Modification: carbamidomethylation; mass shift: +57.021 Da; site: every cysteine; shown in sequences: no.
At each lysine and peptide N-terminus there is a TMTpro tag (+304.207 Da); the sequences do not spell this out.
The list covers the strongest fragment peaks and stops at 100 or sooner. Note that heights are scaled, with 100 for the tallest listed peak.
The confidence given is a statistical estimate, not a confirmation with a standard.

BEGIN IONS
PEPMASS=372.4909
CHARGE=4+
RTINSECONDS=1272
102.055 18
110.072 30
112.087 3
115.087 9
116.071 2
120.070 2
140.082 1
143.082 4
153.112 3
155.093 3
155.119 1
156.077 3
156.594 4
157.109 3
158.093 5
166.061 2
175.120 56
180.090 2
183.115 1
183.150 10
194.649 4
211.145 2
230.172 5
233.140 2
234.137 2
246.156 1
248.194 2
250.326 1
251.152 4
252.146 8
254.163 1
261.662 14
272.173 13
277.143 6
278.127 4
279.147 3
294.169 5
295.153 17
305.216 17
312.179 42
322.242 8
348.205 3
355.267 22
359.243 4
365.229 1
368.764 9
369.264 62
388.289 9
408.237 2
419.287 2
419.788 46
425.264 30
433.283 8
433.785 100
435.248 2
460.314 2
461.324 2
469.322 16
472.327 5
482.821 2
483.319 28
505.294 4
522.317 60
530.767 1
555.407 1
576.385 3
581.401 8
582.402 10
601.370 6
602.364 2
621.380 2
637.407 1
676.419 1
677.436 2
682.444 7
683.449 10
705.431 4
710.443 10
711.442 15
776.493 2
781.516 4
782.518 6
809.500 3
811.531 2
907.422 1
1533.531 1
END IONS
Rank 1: KEVPIHR
ID confidence: 0.99
Calculated monoisotopic mass: 1485.9277 Da; Source protein: Staphylococcal nuclease domain-containing protein 1 (Snd1, Q78PY7); Species: Mus musculus; Residues whose order the peaks leave open: none
Peak annotations:
175.120	y1
312.179	y2
156.594	y2(2+)
425.264	y3
522.317	y4
261.662	y4(2+)
621.380	y5
369.264	b1(2+)
433.785	b2(2+)
483.319	b3(2+)
157.109	y1-H2O
158.093	y1-NH3
294.169	y2-H2O
295.153	y2-NH3
408.237	y3-NH3
505.294	y4-NH3
183.150	PI-CO internal
211.145	PI internal
251.152	IH internal
348.205	PIH internal
102.055	imm(E)
110.072	imm(H)
112.087	imm(R-NH3)
305.216	whole tag

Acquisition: Derived from Mus musculus. The digesting enzyme was trypsin. Instrument: Orbitrap Fusion Lumos.